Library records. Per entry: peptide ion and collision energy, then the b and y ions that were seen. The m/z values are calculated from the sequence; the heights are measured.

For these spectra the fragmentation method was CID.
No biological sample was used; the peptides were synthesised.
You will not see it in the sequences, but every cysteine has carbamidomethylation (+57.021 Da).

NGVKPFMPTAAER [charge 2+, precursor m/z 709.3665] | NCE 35
271.140, 120 = b3
510.253, 10 = y9^2
574.300, 250 = y10^2
623.834, 10 = y11^2
644.336, 100 = y6
652.345, 20 = y12^2
774.397, 30 = b7
775.377, 40 = y7
922.445, 30 = y8
1019.498, 999 = y9
1147.593, 110 = y10
1243.614, 20 = b12

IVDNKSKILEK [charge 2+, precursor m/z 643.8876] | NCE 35
213.160, 60 = b2
276.155, 120 = y2
315.713, 20 = y5^2
328.187, 100 = b3
329.182, 40 = b6^2
359.229, 40 = y6^2
389.239, 220 = y3
423.276, 40 = y7^2
442.230, 120 = b4
480.298, 599 = y8^2
502.324, 220 = y4
506.314, 100 = b9^2
537.811, 999 = y9^2
570.325, 140 = b5
570.835, 380 = b10^2
587.346, 480 = y10^2
630.419, 160 = y5
657.357, 80 = b6
717.451, 619 = y6
785.452, 180 = b7
845.545, 140 = y7
898.536, 280 = b8
959.588, 240 = y8
1011.620, 519 = b9
1074.615, 539 = y9
1140.662, 460 = b10

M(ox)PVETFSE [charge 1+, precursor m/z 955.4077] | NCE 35
344.164, 230 = b3
382.161, 70 = y3
473.206, 490 = b4
483.209, 90 = y4
574.254, 679 = b5
612.251, 380 = y5
711.320, 130 = y6
721.323, 999 = b6
808.372, 649 = y7

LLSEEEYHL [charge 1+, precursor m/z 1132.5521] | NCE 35
432.224, 90 = y3
561.267, 60 = y4
572.293, 10 = b5
690.309, 80 = y5
701.335, 40 = b6
819.352, 80 = y6
864.399, 130 = b7
906.384, 170 = y7
1001.457, 999 = b8
1019.468, 180 = y8

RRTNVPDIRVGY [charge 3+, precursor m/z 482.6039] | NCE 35
182.081, 40 = y1
239.103, 20 = y2
264.654, 60 = b4^2
314.188, 30 = b5^2
362.714, 20 = b6^2
410.222, 110 = y7^2
420.228, 999 = b7^2
476.770, 80 = b8^2
607.356, 599 = y5
722.383, 30 = y6
819.436, 100 = y7

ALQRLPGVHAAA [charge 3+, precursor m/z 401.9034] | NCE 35
185.128, 130 = b2
232.129, 20 = y3
235.148, 20 = b4^2
291.690, 150 = b5^2
311.669, 140 = y7^2
313.187, 10 = b3
340.216, 60 = b6^2
369.188, 30 = y4
446.262, 90 = y9^2
469.288, 40 = b4
486.791, 20 = b9^2
510.291, 999 = y10^2
522.309, 40 = b10^2
525.278, 30 = y6
557.828, 60 = b11^2
566.833, 50 = y11^2
582.372, 50 = b5
622.331, 160 = y7

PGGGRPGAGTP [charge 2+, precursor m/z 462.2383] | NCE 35
155.081, 40 = b2
217.118, 10 = y2
269.124, 20 = b4
325.672, 50 = b8^2
328.180, 10 = y7^2
354.183, 10 = b9^2
385.201, 240 = y9^2
402.198, 10 = y5
404.707, 999 = b10^2
413.712, 40 = y10^2
425.226, 160 = b5
499.251, 30 = y6
650.337, 50 = b8
655.352, 10 = y7
707.358, 40 = b9
712.374, 10 = y8
769.395, 70 = y9
808.406, 290 = b10
826.417, 90 = y10

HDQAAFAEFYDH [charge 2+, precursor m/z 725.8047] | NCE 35
253.093, 380 = b2
271.104, 174 = y2
335.651, 16 = b6^2
371.169, 79 = b7^2
381.152, 111 = b3
391.161, 48 = y6^2
434.167, 206 = y3
435.691, 48 = b8^2
452.189, 206 = b4
500.214, 32 = y8^2
509.225, 32 = b9^2
523.226, 396 = b5
535.733, 48 = y9^2
581.235, 571 = y4
590.757, 63 = b10^2
599.762, 63 = y10^2
648.270, 48 = b11^2
657.275, 48 = y11^2
670.294, 476 = b6
710.278, 285 = y5
741.331, 190 = b7
781.315, 460 = y6
870.374, 587 = b8
928.384, 571 = y7
999.421, 539 = y8
1017.442, 380 = b9
1070.458, 460 = y9
1180.506, 460 = b10
1198.516, 412 = y10
1295.533, 999 = b11
1313.543, 396 = y11

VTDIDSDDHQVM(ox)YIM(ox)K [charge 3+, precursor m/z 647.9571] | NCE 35
201.123, 40 = b2
316.150, 30 = b3
429.234, 20 = b4
541.262, 10 = y8^2
544.261, 20 = b5
598.776, 50 = y9^2
699.805, 80 = y11^2
717.331, 10 = y5
757.319, 280 = y12^2
813.861, 150 = y13^2
871.374, 999 = y14^2
921.898, 230 = y15^2